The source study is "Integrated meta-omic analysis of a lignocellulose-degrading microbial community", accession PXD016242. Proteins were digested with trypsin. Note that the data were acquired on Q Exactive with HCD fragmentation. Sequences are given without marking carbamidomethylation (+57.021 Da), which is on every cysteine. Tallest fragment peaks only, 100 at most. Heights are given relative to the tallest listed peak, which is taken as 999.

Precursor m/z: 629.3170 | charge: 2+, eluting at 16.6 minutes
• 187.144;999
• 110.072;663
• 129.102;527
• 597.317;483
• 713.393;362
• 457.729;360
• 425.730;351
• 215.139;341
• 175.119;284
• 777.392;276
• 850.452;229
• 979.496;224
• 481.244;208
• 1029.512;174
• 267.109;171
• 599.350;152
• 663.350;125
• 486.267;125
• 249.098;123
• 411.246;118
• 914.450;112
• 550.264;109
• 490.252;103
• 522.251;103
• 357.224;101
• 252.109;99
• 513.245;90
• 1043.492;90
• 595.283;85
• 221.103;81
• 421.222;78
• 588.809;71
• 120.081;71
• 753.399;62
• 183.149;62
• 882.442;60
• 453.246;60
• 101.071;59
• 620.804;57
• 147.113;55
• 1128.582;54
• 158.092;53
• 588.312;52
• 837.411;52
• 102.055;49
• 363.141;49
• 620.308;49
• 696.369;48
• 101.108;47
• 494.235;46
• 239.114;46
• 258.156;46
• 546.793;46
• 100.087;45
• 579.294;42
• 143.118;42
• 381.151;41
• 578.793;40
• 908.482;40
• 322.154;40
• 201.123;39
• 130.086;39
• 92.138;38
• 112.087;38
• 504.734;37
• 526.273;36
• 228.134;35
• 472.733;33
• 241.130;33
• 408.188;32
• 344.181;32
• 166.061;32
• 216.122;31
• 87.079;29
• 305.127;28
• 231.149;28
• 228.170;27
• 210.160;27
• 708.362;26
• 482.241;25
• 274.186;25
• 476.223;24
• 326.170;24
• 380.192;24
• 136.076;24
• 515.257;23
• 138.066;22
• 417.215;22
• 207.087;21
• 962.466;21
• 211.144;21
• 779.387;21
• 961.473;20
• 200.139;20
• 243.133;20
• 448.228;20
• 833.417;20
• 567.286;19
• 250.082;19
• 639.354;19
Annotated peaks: y1 +R at 175.119; y2 +M(+15.99) at 322.154; y3 +V at 421.222; y4 +E at 550.264; y5 +L at 663.350; y6 +N at 777.392; y7 +H at 914.450; y7++ at 457.729; y8 +E at 1043.492; y8++ at 522.251; y9++ +L at 578.793; b2 +TL at 215.139; b3 +E at 344.181; b4 +H at 481.244; b5 +N at 595.283; b6 +L at 708.362; b7 +E at 837.411; y1-NH3 at 158.092; y2-CH4SO at 258.156; y2-NH3 at 305.127; y3-CH4SO at 357.224; y4-CH4SO at 486.267; y5-CH4SO at 599.350; y6-CH4SO at 713.393; y6-H2O++ at 380.192; y7-CH4SO at 850.452; y7-CH4SO++ at 425.730; y8-CH4SO at 979.496; y8-CH4SO++ at 490.252; y8-H2O++ at 513.245; y9-CH4SO++ at 546.793; b3-H2O at 326.170; a2 at 187.144; a4 at 453.246; a5 at 567.286; parent-CH4SO++ at 597.317; parent-H2O++ at 620.308; parent-NH3++ at 620.804; int NL-CO at 200.139; int NL at 228.134; int EH-CO at 239.114; int LE at 243.133; int EH-H2O at 249.098; int HN at 252.109; int EH at 267.109; int EHN-H2O at 363.141; int EHN at 381.151; int LEHN at 494.235; immonium E at 102.055; immonium H at 110.072; immonium R-NH3 at 112.087; y9++ 13C at 579.294
Suggested sequence: TLEHNLEVM(+15.99)R
Probability correct: 99%
Alternative assignments: none
Modifications: oxidation on M9; Molecular formula: C52H88N16O18S; From protein: Dihydropteroate synthase (Cthe_2581, A3DIK2); Species: Acetivibrio thermocellus; Residues whose order the peaks leave open: none
Likely also present: KIFDNIDHVR [z=2] - y2 at 274.186; y3 at 411.246; y4 at 526.273; y5 at 639.354; y6 at 753.399; y9 at 1128.582